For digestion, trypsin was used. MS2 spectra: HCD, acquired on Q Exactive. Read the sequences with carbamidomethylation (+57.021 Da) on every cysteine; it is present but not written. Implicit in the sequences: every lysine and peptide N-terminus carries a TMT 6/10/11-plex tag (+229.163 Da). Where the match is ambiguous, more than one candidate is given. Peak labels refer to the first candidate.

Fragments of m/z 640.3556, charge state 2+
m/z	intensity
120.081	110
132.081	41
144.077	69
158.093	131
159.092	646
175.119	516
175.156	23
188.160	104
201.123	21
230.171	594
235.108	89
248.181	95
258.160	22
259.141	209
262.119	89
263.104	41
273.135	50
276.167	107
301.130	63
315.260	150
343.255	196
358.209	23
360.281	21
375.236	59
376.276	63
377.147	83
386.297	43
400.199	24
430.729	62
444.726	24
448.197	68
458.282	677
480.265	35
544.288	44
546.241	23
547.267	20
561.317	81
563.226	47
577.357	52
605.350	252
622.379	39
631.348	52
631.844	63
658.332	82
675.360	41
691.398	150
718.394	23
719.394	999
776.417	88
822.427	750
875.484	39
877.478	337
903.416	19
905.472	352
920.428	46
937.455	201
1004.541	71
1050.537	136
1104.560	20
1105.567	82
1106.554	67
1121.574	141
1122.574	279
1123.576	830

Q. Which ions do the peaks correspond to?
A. 719.394 -> b4; 822.427 -> y6; 458.282 -> b2; 159.092 -> immonium W; 230.171 -> intact tag; 175.119 -> y1; 905.472 -> b5; 877.478 -> a5; 605.350 -> b3; 259.141 -> y2-NH3; 937.455 -> y7; 343.255 -> b1; 315.260 -> a1; 691.398 -> a4; 158.093 -> y1-NH3; 120.081 -> immonium F; 276.167 -> y2; 262.119 -> internal FN; 235.108 -> internal DF-CO; 377.147 -> internal DFN; 658.332 -> y5-NH3; 561.317 -> y4; 1004.541 -> b6; 448.197 -> internal FNW; 301.130 -> internal NW; 631.844 -> p-NH3++; 375.236 -> y3; 577.357 -> a3; 631.348 -> p-H2O++; 273.135 -> internal NW-CO; 563.226 -> internal DFNW; 920.428 -> y7-NH3; 544.288 -> y4-NH3; 263.104 -> internal DF; 675.360 -> y5; 400.199 -> internal NWV; 358.209 -> y3-NH3; 201.123 -> internal VT; 547.267 -> internal FNWV

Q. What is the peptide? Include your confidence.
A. LDFNWVTR [0.99]